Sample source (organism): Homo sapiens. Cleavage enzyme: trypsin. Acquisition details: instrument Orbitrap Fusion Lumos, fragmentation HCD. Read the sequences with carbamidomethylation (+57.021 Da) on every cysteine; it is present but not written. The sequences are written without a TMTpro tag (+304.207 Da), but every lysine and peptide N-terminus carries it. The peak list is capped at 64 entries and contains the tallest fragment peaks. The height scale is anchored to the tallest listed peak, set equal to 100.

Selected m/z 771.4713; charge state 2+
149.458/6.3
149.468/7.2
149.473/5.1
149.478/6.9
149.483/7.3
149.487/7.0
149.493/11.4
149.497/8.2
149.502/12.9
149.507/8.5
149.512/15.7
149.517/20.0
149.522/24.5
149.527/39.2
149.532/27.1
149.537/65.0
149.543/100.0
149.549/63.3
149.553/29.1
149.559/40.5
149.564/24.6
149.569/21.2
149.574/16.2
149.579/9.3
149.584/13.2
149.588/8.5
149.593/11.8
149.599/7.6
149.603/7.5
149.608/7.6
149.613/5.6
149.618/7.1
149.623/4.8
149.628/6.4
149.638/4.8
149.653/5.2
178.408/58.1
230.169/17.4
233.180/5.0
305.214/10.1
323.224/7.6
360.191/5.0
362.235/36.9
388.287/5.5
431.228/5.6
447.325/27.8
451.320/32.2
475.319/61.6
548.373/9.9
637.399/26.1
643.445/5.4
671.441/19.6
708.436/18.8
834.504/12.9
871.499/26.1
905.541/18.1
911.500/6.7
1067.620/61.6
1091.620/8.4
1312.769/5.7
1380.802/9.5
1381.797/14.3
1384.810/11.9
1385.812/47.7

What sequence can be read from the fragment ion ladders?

Precursor at m/z 771.4713 and 2+, hence neutral mass 1540.928 Da.

y ladder from the C-terminus, baseline water + proton = 19.018:
y1 451.320: +432.302 = K(+304.21)
y2 637.399: +186.079 = W
y3 708.436: +71.037 = A
y4 871.499: +163.063 = Y
y6 1067.620: +196.121 = a gap that may be P + V (this step gives no order)
How far from the last y ion to MH+? 474.32 = a gap that may be A + V, or G + L/I, after taking off the terminal +304.21 (this step gives no order)

Reading the b ions from the N-terminus, with a proton (1.007) as the start:
b1 362.235: +361.228 = G with the terminal +304.21
b2 475.319: +113.084 = L/I
b4 671.441: +196.122 = a gap that may be P + V (this step gives no order)
b5 834.504: +163.063 = Y
b6 905.541: +71.037 = A
b7 1091.620: +186.079 = W
Taking water and the last b ion from MH+ leaves 432.30 = K(+304.21)

What the steps support is GL<196.122>YAWK; they leave the rest open. L stands for leucine or isoleucine, which have the same mass.

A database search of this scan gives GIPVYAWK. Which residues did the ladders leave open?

196.122: PV, 196.121 by calculation
The whole peptide comes to 1540.926 Da, against 1540.928 measured.

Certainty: 0.99
Peak identities: 305.21 whole tag, 360.19 int(PVY), 362.24 b1, 431.23 int(PVYA), 447.33 a2, 451.32 y1, 475.32 b2, 637.40 y2, 643.45 a4, 671.44 b4, 708.44 y3, 834.50 b5, 871.50 y4, 905.54 b6, 1067.62 y6, 1091.62 b7